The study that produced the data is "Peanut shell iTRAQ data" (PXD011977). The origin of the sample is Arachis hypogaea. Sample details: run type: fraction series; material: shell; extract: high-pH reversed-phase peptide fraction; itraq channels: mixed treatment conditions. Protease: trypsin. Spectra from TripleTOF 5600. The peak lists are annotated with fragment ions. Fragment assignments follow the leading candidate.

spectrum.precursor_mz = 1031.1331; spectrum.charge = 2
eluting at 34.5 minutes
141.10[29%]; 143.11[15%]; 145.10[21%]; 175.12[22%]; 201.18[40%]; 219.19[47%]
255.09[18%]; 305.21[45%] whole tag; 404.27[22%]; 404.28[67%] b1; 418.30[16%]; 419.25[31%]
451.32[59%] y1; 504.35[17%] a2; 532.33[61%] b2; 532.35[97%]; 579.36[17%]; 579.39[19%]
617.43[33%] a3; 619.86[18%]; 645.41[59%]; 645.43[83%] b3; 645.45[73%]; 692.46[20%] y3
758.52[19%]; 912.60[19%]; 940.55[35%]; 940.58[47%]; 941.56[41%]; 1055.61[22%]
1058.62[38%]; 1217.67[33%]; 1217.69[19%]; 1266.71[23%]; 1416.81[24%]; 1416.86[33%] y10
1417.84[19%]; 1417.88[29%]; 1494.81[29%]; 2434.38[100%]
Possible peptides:
- [iTRAQ8plex]-VQLPGLSQELLQK[iTRAQ8plex]	90%
Molecular formula: C79[13C]14H161N23[15N]2O26 | Error: +3.0 ppm | Explained intensity: 29% | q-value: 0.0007 | Order not shown by the fragments: P4-L10, L11-Q12